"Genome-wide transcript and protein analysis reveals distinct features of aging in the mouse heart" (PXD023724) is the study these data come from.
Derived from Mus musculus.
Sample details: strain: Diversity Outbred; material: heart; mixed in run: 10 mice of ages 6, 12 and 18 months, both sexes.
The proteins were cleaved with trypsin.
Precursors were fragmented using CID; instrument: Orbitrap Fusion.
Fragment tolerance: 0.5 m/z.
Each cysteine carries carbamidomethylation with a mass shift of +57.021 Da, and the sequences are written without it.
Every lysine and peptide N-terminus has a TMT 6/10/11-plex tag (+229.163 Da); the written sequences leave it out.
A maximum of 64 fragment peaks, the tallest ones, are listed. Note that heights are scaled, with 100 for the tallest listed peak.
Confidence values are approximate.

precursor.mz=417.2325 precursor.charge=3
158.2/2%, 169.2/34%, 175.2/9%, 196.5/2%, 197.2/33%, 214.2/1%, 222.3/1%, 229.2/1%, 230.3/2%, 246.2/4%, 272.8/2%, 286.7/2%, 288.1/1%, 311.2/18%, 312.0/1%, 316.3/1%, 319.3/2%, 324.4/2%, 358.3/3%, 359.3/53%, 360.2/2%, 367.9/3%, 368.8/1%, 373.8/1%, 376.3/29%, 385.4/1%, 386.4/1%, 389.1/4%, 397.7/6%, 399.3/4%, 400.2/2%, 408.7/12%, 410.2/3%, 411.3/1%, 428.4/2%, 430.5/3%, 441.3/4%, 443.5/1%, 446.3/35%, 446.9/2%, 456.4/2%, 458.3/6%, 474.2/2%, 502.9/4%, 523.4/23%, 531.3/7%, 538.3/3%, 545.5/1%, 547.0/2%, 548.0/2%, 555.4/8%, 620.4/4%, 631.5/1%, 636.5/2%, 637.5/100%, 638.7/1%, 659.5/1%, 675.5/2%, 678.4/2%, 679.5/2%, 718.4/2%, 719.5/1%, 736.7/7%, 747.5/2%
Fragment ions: 175.2 = y1, 246.2 = y2, 359.3 = y3, 474.2 = y4, 531.3 = y5, 446.3 = b6^2, 502.9 = b7^2, 555.4 = b3-NH3
Match: GREFGN[+0.9840]LAR
Probability: 99%
Modifications: deamidation on N6 | Formula: C51[13C]4H89N16[15N]O16 | Explained intensity: 26% | Backbone bonds with an ion: 5 of 8 | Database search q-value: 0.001 | Species: Mus musculus | Precursor neutral mass: 1248.676 Da